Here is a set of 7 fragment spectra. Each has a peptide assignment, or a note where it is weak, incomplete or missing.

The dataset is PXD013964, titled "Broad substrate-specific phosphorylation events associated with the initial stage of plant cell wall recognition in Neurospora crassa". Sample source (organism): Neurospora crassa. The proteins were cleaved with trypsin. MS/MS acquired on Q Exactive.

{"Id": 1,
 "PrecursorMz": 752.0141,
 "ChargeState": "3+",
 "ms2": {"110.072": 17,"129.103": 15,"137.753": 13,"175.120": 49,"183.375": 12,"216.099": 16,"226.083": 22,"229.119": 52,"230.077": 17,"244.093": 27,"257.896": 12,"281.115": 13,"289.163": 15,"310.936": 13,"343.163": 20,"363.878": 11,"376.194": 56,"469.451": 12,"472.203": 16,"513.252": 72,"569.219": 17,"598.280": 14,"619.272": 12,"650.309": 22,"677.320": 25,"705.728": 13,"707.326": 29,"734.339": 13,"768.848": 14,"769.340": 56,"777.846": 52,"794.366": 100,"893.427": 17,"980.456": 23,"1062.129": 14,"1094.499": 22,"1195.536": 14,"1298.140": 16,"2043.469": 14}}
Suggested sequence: LDNENISNGTTNSVSGHHSNR via the M+1 peak
Estimated probability: 98%
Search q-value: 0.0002; Source protein: Ergothioneine biosynthesis protein 1 (egt-1, Q7RX33); Residues: 623-643; Protein's organism: Neurospora crassa
Matched peaks: 110.072 -> imm. H | 175.120 -> y1+ | 216.099 -> int. TN | 226.083 -> int. NE-H2O | 229.119 -> b2+ | 230.077 -> int. DN | 244.093 -> int. NE | 289.163 -> y2+ | 343.163 -> b3+ | 376.194 -> y3+ | 472.203 -> b4+ | 513.252 -> y4+ | 569.219 -> b5-NH3+ | 598.280 -> y11++ | 650.309 -> y5+ | 677.320 -> y13++ | 707.326 -> y6+ | 734.339 -> y14++ | 768.848 -> y15-H2O++ | 769.340 -> b7-NH3+ | 777.846 -> y15++ | 794.366 -> y7+ | 893.427 -> y8+ | 980.456 -> y9+ | 1094.499 -> y10+ | 1195.536 -> y11+

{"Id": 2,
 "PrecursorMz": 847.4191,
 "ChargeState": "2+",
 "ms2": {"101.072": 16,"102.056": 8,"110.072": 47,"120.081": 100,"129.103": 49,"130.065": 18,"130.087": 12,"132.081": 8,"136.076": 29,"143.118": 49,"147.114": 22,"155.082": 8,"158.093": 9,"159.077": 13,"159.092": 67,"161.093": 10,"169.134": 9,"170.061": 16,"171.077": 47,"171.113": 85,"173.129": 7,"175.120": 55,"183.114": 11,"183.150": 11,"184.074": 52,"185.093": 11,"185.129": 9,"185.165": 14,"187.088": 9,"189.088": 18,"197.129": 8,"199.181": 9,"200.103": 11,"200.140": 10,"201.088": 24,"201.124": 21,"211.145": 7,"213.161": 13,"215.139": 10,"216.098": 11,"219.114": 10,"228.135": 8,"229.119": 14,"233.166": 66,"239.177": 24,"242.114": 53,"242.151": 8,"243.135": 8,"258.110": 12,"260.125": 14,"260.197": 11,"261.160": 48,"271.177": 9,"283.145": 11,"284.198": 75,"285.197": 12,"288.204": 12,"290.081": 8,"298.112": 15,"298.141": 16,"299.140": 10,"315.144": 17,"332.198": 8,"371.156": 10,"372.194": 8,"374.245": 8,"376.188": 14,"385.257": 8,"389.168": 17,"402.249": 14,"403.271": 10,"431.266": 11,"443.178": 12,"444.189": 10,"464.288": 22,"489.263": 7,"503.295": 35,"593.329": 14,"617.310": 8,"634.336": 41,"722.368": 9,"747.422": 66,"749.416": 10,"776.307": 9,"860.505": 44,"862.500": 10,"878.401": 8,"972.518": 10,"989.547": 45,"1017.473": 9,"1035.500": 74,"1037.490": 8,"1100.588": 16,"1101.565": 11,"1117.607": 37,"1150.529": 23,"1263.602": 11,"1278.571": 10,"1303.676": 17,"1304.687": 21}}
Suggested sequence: TSAEWQEILMTNLR via the M+2 peak
Estimated probability: 90%
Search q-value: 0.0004; Source protein: Kelch repeat-containing protein (NCU09227, Q7S395); Residues: 630-643; Protein's organism: Neurospora crassa
Matched peaks: 101.072 -> imm. Q | 102.056 -> imm. E | 158.093 -> y1-NH3+ | 159.092 -> imm. W | 161.093 -> a2+ | 171.077 -> b2-H2O+ | 175.120 -> y1+ | 189.088 -> b2+ | 242.114 -> b3-H2O+ | 260.125 -> b3+ | 271.177 -> y2-NH3+ | 288.204 -> y2+ | 371.156 -> b4-H2O+ | 389.168 -> b4+ | 402.249 -> y3+ | 444.189 -> int. EWQ | 503.295 -> y4+ | 617.310 -> y5-NH3+ | 634.336 -> y5+ | 747.422 -> y6+ | 860.505 -> y7+ | 972.518 -> y8-NH3+ | 989.547 -> y8+ | 1100.588 -> y9-NH3+ | 1117.607 -> y9+ | 1303.676 -> y10+ | 1304.687 -> y10+ iso1

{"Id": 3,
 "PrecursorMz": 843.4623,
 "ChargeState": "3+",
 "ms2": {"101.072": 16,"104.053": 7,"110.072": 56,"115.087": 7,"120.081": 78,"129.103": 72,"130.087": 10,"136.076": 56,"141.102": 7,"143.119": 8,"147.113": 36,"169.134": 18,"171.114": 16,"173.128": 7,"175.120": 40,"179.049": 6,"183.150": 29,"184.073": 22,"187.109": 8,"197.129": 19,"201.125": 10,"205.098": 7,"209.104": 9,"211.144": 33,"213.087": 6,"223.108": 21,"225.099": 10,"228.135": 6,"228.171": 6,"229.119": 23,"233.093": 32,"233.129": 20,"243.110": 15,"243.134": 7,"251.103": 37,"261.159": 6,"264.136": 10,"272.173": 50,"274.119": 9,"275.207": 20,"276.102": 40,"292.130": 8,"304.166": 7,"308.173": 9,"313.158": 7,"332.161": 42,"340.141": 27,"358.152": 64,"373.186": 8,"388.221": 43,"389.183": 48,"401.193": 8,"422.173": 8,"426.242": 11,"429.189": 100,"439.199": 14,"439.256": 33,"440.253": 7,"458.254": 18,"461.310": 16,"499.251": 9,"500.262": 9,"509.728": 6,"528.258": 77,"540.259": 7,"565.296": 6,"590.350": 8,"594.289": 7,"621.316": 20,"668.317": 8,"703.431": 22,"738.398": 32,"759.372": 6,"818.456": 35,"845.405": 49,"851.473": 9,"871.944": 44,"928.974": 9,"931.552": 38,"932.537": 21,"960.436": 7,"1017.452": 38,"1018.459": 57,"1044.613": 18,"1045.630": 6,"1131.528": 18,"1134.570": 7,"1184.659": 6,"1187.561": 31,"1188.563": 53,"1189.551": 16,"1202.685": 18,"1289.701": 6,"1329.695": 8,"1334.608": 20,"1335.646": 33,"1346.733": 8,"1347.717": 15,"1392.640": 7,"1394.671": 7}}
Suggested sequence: GYHAVPLLDSGAGSGTLLDLESVKK via the M+1 peak
Estimated probability: 90%
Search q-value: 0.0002; Source protein: Multifunctional tryptophan biosynthesis protein (trp-1, P00908); Residues: 672-696; Protein's organism: Neurospora crassa
Matched peaks: 110.072 -> imm. H | 129.103 -> y1-H2O+ | 130.087 -> y1-NH3+ | 136.076 -> imm. Y | 147.113 -> y1+ | 275.207 -> y2+ | 308.173 -> int. HAV | 313.158 -> b6++ | 340.141 -> b3-H2O+ | 358.152 -> b3+ | 401.193 -> a4+ | 426.242 -> b8++ | 429.189 -> b4+ | 439.256 -> int. PLLD | 461.310 -> y4+ | 500.262 -> a5+ | 528.258 -> b5+ | 590.350 -> y5+ | 703.431 -> y6+ | 738.398 -> b7+ | 818.456 -> y7+ | 851.473 -> b8+ | 931.552 -> y8+ | 1044.613 -> y9+ | 1202.685 -> y11+ | 1346.733 -> y13+

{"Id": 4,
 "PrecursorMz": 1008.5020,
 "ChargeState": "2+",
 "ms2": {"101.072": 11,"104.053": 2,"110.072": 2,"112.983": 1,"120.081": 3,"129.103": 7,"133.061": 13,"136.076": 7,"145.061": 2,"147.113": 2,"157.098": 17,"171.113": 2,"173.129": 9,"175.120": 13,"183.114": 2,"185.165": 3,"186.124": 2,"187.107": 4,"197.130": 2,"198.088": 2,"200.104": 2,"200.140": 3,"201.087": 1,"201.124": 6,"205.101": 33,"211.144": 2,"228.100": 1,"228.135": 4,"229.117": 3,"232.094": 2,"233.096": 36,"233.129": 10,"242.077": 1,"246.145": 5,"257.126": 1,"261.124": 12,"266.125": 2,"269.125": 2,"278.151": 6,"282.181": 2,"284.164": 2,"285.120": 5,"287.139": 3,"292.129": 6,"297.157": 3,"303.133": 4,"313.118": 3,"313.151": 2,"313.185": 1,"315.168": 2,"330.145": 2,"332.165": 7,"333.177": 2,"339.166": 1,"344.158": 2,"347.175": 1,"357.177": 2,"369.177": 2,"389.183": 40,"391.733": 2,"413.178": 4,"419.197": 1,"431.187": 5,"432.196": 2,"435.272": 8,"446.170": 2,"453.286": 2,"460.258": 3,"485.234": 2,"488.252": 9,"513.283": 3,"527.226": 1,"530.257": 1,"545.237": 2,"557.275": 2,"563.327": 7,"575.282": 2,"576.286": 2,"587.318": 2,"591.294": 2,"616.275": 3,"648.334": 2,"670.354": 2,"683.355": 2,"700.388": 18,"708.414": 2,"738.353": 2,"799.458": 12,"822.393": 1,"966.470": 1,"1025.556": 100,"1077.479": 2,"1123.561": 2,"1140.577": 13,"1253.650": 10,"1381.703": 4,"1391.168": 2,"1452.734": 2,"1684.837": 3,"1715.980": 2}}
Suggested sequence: TMVSGSAQLDPEVHQFLR via the M+1 peak
Estimated probability: 95%
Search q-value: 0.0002; Source protein: Long-chain-fatty-acid-CoA ligase 1 (NCU01654, Q7RWZ6); Residues: 418-435; Protein's organism: Neurospora crassa
Matched peaks: 101.072 -> imm. Q | 104.053 -> imm. M | 110.072 -> imm. H | 120.081 -> imm. F | 145.061 -> int. SG | 175.120 -> y1+ | 187.107 -> int. VS | 200.104 -> int. AQ | 201.124 -> int. LD-CO | 205.101 -> a2+ | 229.117 -> int. LD | 232.094 -> int. SGS | 233.096 -> b2+ | 266.125 -> int. HQ | 313.185 -> int. AQL | 332.165 -> b3+ | 344.158 -> int. GSAQ | 357.177 -> int. QLD | 419.197 -> b4+ | 435.272 -> y3+ | 545.237 -> b6-H2O+ | 563.327 -> y4+ | 616.275 -> b7-H2O+ | 683.355 -> y5-NH3+ | 700.388 -> y5+ | 738.353 -> int. PEVHQF | 799.458 -> y6+ | 1025.556 -> y8+ | 1123.561 -> y9-NH3+ | 1140.577 -> y9+ | 1253.650 -> y10+ | 1381.703 -> y11+

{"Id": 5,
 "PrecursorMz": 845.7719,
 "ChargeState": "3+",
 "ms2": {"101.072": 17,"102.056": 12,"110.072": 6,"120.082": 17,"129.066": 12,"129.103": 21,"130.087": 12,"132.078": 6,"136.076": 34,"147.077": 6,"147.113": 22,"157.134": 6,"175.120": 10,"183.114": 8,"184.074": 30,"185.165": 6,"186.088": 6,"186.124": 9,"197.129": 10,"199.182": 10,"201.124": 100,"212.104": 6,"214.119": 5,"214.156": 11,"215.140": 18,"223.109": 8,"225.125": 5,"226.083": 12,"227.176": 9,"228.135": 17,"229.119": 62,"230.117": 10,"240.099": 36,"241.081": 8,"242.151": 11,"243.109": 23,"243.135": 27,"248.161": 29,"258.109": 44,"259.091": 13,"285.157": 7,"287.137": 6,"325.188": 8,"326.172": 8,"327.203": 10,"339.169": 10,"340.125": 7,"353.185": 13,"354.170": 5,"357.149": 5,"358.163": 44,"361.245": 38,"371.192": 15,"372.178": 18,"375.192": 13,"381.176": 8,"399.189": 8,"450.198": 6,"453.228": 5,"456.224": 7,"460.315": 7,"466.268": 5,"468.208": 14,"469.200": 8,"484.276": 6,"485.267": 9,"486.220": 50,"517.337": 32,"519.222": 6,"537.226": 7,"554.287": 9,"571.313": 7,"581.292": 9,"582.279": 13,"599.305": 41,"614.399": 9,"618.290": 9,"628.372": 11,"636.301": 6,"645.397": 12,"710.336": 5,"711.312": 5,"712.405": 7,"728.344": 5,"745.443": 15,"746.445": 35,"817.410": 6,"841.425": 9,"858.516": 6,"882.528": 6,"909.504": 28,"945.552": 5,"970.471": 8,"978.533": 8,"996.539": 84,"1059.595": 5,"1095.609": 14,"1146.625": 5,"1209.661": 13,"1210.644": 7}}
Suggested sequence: DLEQIIEELNQNVSYTQGVLTK via the M+1 peak
Estimated probability: 90%
Runners-up: DLEQIIEELN[Deamidated]QNVSYTQGVLTK (confidence 5%)
The extra dalton could be deamidation or an isotope peak.
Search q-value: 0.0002; Source protein: Recombination hotspot-binding protein (tsn, Q1K6Z0); Residues: 27-48; Protein's organism: Neurospora crassa
Matched peaks, assuming the first: 101.072 -> imm. Q | 102.056 -> imm. E | 129.103 -> y1-H2O+ | 130.087 -> y1-NH3+ | 136.076 -> imm. Y | 147.113 -> y1+ | 186.088 -> int. QG | 186.124 -> int. NV-CO | 197.129 -> int. LT-H2O | 199.182 -> int. II-CO | 201.124 -> a2+ | 214.119 -> int. NV | 214.156 -> int. QI-CO | 215.140 -> int. LT | 225.125 -> int. LE-H2O | 227.176 -> int. II | 228.135 -> int. LN | 229.119 -> b2+ | 240.099 -> int. EQ-H2O | 241.081 -> int. EE-H2O | 242.151 -> int. QI | 243.109 -> int. NQ | 243.135 -> int. LE | 248.161 -> y2+ | 258.109 -> int. EQ | 259.091 -> int. EE | 285.157 -> int. QGV | 287.137 -> int. TQG | 353.185 -> int. LEQ-H2O | 354.170 -> int. IEE-H2O | 358.163 -> b3+ | 361.245 -> y3+ | 371.192 -> int. LEQ | 372.178 -> int. IEE | 450.198 -> int. YTQG | 456.224 -> int. NQNV | 460.315 -> y4+ | 468.208 -> b4-H2O+ | 469.200 -> b4-NH3+ | 484.276 -> int. LEQI | 486.220 -> b4+ | 517.337 -> y5+ | 571.313 -> a5+ | 581.292 -> b5-H2O+ | 582.279 -> b5-NH3+ | 599.305 -> b5+ | 628.372 -> y6-NH3+ | 645.397 -> y6+ | 746.445 -> y7+ | 841.425 -> b7+ | 909.504 -> y8+ | 970.471 -> b8+ | 978.533 -> y9-H2O+ | 996.539 -> y9+ | 1095.609 -> y10+ | 1209.661 -> y11+

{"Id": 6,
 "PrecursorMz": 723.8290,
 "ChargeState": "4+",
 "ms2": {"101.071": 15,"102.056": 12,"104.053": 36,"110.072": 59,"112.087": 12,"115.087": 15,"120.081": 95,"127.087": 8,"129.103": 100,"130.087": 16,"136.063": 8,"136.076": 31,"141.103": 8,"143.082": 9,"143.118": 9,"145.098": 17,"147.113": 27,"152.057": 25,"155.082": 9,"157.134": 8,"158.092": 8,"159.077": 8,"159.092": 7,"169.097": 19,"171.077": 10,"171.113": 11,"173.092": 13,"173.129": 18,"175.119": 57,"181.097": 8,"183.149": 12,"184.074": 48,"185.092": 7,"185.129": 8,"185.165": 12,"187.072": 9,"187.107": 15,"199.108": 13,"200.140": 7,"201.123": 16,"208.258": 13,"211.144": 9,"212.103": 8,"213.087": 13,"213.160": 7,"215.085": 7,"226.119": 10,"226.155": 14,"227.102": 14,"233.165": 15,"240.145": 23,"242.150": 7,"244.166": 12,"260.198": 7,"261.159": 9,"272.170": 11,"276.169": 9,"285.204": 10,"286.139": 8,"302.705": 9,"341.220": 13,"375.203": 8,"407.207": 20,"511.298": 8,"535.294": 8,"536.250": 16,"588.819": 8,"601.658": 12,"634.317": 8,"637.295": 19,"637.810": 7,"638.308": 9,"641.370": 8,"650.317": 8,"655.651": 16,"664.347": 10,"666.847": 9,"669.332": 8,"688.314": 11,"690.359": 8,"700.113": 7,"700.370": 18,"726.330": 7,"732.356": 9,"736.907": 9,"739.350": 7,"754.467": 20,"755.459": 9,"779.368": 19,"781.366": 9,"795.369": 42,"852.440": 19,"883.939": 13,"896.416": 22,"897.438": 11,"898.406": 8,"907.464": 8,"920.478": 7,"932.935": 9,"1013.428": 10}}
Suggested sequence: RKS[Phospho]STVIPGHMMSSIGDMTASTEMTR via the M+1 peak
Estimated probability: 40%
Runners-up: RKSS[Phospho]TVIPGHMMSSIGDMTASTEMTR via the M+1 peak (confidence 30%); RKSST[Phospho]VIPGHMMSSIGDMTASTEMTR via the M+1 peak (confidence 20%)
Localization is not certain.
Source protein: SPX domain-containing protein (NCU01540, Q7RWZ3); Residues: 164-189; Protein's organism: Neurospora crassa
Matched peaks, assuming the first: 102.056 -> imm. E | 104.053 -> imm. M | 110.072 -> imm. H | 112.087 -> imm. R-NH3 | 158.092 -> y1-NH3+ | 175.119 -> y1+ | 276.169 -> y2+ | 285.204 -> b2+ | 286.139 -> int. IGD | 407.207 -> y3+ | 536.250 -> y4+ | 588.819 -> b11-H3PO4++ | 637.295 -> y5+ | 637.810 -> b11++ | 638.308 -> b11++ iso1 | 641.370 -> b6-H3PO4+ | 739.350 -> b6+ | 754.467 -> b7-H3PO4+ | 781.366 -> b14-H2O++ | 795.369 -> y7+ | 852.440 -> b7+ | 883.939 -> b17-H3PO4++ | 896.416 -> y8+ | 932.935 -> b17++

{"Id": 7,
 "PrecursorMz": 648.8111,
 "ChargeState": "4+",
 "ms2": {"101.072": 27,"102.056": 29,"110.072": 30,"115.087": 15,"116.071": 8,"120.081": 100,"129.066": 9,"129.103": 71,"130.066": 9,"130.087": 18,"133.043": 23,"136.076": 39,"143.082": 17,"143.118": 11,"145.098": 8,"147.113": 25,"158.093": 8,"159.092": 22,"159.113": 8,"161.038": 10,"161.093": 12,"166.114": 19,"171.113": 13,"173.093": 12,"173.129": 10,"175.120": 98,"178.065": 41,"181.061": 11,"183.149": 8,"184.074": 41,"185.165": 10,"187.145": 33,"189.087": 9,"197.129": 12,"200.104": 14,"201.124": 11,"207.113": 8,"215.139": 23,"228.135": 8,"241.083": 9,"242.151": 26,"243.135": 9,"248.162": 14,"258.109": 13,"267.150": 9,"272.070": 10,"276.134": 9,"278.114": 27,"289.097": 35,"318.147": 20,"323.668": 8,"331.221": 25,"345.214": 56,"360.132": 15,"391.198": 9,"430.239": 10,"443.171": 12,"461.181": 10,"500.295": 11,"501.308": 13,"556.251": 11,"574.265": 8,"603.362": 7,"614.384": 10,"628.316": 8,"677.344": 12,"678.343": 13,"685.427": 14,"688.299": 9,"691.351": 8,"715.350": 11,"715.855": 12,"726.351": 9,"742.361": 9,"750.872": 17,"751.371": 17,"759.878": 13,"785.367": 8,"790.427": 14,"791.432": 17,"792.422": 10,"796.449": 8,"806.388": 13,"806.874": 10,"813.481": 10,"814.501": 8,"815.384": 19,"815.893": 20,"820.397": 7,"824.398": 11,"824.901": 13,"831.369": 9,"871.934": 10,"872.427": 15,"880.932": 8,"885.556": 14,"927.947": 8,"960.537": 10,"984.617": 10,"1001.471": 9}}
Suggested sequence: C[Carbamidomethyl]QATLQELEATMANLRDEADRR via the M+1 peak
Estimated probability: 90%
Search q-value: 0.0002; Source protein: COP9 signalosome complex subunit 7a (csn-7a, Q7SGS1); Residues: 202-223; Protein's organism: Neurospora crassa
Matched peaks: 101.072 -> imm. Q | 102.056 -> imm. E | 133.043 -> a1+ | 158.093 -> y1-NH3+ | 166.114 -> y2++ | 175.120 -> y1+ | 272.070 -> b2-NH3+ | 289.097 -> b2+ | 323.668 -> y5++ | 331.221 -> y2+ | 360.132 -> b3+ | 443.171 -> b4-H2O+ | 461.181 -> b4+ | 556.251 -> b5-H2O+ | 574.265 -> b5+ | 628.316 -> y5-H2O+ | 715.350 -> y12-H2O++ | 715.855 -> y12-H2O++ iso1 | 750.872 -> y13-H2O++ | 751.371 -> y13-NH3++ | 759.878 -> y13++ | 815.893 -> y14-NH3++ | 824.398 -> y14++ | 824.901 -> y14++ iso1 | 831.369 -> b7+ | 871.934 -> y15-H2O++ | 872.427 -> y15-NH3++